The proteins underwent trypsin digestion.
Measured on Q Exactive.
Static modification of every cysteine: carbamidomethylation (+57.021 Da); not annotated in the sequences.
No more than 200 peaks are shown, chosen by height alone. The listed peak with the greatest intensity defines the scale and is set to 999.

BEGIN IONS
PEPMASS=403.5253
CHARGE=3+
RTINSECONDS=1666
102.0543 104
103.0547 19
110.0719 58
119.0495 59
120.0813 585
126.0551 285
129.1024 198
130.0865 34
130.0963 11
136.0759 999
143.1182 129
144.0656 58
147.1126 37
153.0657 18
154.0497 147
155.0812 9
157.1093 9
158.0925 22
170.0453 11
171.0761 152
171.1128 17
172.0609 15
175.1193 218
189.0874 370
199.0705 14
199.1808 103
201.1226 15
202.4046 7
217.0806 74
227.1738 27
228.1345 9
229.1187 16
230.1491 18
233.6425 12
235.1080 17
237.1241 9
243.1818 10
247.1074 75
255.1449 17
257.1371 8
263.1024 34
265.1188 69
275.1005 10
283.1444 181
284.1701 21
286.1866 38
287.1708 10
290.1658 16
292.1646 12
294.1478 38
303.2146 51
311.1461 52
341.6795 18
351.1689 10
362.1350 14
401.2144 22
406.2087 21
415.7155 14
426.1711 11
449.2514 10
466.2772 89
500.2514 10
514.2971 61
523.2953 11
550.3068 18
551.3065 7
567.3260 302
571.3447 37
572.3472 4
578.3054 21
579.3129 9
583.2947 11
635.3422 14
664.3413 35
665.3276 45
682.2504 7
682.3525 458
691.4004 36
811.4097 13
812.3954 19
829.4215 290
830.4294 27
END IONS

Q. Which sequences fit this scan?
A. SEYFDTYKR
Reliability: 0.99

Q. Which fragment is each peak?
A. y(1) (175.1193), y(2) (303.2146), y(3) (466.2772), y(3)^2 (233.6425), y(4) (567.3260), y(4)^2 (284.1701), y(5) (682.3525), y(5)^2 (341.6795), y(6) (829.4215), b(2) (217.0806), y(1)-H2O (157.1093), y(1)-NH3 (158.0925), y(2)-NH3 (286.1866), y(3)-NH3 (449.2514), y(5)-H2O (664.3413), y(5)-NH3 (665.3276), y(6)-H2O (811.4097), y(6)-NH3 (812.3954), y(6)-H2O^2 (406.2087), b(2)-H2O (199.0705), b(3)-H2O (362.1350), a(2) (189.0874), int. FD-CO (235.1080), int. TY-CO (237.1241), int. TY-H2O (247.1074), int. FD (263.1024), int. TY (265.1188), int. YK (292.1646), imm E (102.0543), imm F (120.0813), imm Y (136.0759), y(6) isotope (830.4294)